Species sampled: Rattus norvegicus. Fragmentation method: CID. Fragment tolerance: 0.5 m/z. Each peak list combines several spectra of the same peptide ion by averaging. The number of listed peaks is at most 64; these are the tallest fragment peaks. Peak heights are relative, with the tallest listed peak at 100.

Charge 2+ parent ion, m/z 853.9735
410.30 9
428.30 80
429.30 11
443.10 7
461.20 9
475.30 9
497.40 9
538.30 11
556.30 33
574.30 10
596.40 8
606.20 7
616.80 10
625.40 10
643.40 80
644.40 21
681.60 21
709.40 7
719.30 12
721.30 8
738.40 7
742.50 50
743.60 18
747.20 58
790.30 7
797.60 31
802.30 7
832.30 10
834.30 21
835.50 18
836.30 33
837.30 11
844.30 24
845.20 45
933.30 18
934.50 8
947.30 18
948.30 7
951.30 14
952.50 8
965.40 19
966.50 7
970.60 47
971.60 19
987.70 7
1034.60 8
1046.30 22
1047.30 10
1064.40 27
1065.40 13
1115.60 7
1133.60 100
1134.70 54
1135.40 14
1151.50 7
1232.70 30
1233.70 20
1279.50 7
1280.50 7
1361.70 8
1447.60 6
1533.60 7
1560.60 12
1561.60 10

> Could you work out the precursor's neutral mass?
1705.932 Da [(m/z − 1.00728) × 2].

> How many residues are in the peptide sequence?
Its length is 15 residues.

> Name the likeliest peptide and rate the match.
ITMEVYDLVSKPAIK
Estimated probability: 99%

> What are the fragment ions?
410.30: y4-H2O
428.30: y4
429.30: y4+i
475.30: b4
538.30: y5-H2O
556.30: y5 or b5-H2O
574.30: b5
616.80: y11^2
625.40: y6-H2O
643.40: y6
644.40: y6+i
681.60: y12^2
709.40: a6
719.30: b6-H2O
742.50: y7
743.60: y7+i
747.20: y13^2
797.60: y14^2
834.30: b7-H2O
845.20: precursor-H2O^2
965.40: b8
966.50: b8+i
970.60: y9
971.60: y9+i
1064.40: b9
1065.40: b9+i
1115.60: y10-H2O
1133.60: y10
1134.70: y10+i
1151.50: b10
1232.70: y11
1233.70: y11+i
1279.50: b11
1280.50: b11+i
1361.70: y12
1447.60: b13

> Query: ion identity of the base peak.
m/z 1133.60, ion y10, the last 10 residues (YDLVSKPAIK), charge 1+.

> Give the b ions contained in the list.
b4, b5, b8, b9, b10, b11 and b13.

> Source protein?
CD48 antigen (Cd48, P10252), residues 120 to 134.

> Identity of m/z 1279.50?
m/z 1279.50 represents b11, namely the first 11 residues (ITMEVYDLVSK), charge 1+.